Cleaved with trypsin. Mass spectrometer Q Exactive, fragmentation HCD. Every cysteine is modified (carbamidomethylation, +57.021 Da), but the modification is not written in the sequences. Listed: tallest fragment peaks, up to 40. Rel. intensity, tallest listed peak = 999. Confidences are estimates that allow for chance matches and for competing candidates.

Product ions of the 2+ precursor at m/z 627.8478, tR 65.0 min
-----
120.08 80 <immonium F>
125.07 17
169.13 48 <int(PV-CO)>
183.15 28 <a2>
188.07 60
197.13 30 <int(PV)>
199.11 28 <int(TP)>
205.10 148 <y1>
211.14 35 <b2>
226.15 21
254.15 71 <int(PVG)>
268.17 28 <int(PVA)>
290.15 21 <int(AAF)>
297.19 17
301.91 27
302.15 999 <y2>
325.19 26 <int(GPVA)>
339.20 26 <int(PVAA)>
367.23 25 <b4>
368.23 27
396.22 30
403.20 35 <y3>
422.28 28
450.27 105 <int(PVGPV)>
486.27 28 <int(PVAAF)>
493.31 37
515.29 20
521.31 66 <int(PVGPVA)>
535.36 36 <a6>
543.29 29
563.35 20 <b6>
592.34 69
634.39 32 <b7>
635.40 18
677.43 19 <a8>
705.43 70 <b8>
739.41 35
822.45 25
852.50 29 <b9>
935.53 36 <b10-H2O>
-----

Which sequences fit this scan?
#1 LPVGPVAAFTPW [secure]

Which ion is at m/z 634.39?
The signal at m/z 634.39 is annotated b7: the first 7 residues (LPVGPVA), charge 1+.

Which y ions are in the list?
y1, y2 and y3.

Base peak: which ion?
Peak m/z 302.15 -> y2: the last 2 residues (PW), charge 1+.

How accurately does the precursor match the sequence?
The mass error is +0.2 ppm, as the calculated m/z is 627.8477.